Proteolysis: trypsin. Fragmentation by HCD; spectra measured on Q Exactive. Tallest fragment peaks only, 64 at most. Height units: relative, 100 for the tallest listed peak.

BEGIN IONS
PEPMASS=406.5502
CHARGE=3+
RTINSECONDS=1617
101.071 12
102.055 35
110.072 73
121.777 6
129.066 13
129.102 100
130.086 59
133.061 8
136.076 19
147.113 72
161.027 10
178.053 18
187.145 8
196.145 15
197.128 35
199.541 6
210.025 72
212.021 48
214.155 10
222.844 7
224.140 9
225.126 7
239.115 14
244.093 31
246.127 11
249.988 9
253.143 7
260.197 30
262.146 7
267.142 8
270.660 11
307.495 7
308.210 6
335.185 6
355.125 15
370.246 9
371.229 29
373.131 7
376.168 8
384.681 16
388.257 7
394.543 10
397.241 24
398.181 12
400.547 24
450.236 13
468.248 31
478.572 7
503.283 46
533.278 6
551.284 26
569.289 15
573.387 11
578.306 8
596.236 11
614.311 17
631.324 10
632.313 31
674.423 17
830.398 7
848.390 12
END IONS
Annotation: {"y1 +K": 147.113, "y2 +I": 260.197, "y3 +Q": 388.257, "y4 +D": 503.283, "y7 +DTE": 848.390, "b3 +QIK": 370.246, "b7": 830.398, "y1-H2O": 129.102, "y1-NH3": 130.086, "y3-NH3": 371.229, "y5-H2O": 614.311, "b2-H2O": 224.140, "b2-NH3": 225.126, "b4-NH3": 468.248, "b5-NH3": 569.289, "a1": 101.071, "a2": 214.155, "prec-H2O^3": 400.547, "immonium E": 102.055}
Putative IDs: {"QIKDTEDQIK": "probable"}
Mods: none
Molecular formula: C51H88N14O20
Theoretical neutral mass: 1216.6299 Da
Precursor mass error: -1.0 ppm
Bonds covered: 5 of 9
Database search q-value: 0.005